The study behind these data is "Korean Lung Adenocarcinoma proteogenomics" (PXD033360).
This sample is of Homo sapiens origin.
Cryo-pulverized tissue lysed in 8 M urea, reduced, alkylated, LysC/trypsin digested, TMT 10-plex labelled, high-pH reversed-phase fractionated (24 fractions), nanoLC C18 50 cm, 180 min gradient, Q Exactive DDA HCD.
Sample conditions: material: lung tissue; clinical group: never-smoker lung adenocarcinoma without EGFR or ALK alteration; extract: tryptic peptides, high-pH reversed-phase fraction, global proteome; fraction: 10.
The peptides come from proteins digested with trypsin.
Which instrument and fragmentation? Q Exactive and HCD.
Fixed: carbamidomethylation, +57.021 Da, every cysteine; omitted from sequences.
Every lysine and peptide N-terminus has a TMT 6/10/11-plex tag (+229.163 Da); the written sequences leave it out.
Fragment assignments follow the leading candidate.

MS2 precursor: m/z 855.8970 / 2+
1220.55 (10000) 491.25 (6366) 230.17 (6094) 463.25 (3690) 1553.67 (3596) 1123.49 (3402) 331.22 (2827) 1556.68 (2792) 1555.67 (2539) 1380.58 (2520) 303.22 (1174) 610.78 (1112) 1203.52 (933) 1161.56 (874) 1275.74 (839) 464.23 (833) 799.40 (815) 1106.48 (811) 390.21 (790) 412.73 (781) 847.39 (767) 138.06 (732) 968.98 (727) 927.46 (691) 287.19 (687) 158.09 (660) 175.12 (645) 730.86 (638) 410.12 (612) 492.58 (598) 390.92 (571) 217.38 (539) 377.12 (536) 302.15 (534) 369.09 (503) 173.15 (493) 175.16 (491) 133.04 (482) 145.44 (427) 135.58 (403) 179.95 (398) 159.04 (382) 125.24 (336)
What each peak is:
- 175.12: y1
- 390.21: y4
- 1123.49: y10
- 1220.55: y11
- 610.78: y11^2
- 1380.58: y12
- 331.22: b1
- 491.25: b2
- 799.40: b5
- 927.46: b6
- 1161.56: b8
- 158.09: y1-17
- 302.15: y3-17
- 1106.48: y10-17
- 1203.52: y11-17
- 303.22: a1
- 463.25: a2
- 847.39: precursor-17^2
- 133.04: imm. C(cam)
- 230.17: tag ion
Putative peptide: TCPPNQFSCASGR
Est. probability: 0.99
Mods: only the fixed ones | Formula: C67[13C]4H112N21[15N]O23S2 | Protein: Prolow-density lipoprotein receptor-related protein 1 (LRP1, Q07954) | Position in protein: 935-947 | Organism: Homo sapiens | Precursor neutral mass: 1709.779 Da | Residues whose order the peaks leave open: P4-N5, F7-S8, A10-G12